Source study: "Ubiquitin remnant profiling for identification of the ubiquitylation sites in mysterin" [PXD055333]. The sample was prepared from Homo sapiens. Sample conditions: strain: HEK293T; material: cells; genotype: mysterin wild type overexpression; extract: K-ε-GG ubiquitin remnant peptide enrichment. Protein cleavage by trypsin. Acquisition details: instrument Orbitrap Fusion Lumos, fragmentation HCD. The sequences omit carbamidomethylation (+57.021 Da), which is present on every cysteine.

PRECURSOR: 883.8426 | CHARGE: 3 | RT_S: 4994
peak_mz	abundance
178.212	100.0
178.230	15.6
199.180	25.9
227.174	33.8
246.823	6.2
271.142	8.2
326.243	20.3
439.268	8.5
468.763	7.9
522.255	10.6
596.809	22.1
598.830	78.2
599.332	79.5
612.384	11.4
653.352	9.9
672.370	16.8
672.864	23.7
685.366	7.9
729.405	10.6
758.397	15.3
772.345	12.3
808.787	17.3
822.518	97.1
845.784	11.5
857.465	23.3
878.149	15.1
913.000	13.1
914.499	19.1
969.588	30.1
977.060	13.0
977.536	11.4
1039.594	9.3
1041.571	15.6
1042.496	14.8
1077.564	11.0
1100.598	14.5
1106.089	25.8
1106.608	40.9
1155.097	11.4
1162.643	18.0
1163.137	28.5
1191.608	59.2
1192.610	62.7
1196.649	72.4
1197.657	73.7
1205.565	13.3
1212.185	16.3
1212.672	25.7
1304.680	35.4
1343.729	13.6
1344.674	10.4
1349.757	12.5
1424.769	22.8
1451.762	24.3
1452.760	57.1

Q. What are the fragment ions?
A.
612.384 → y5
822.518 → y7 +PI
969.588 → y8 +F
913.000 → y14(2+)
977.060 → y15(2+) +K
1041.571 → y16(2+) +E
1106.089 → y17(2+) +E
1162.643 → y18(2+) +I
1212.185 → y19(2+) +V
227.174 → b2 +LI
326.243 → b3 +V
1039.594 → b9
914.499 → b14(2+)
199.180 → a2
1163.137 → y18(2+) M+1

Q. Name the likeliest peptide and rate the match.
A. LIVIEEKDVVYK[GG]HFPIPLINR (confidence 0.85); alternatively LIVIEEK[GG]DVVYKHFPIPLINR (confidence 0.10)

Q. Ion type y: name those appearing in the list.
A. y5, y7, y8, y14, y15, y16, y17, y18 and y19.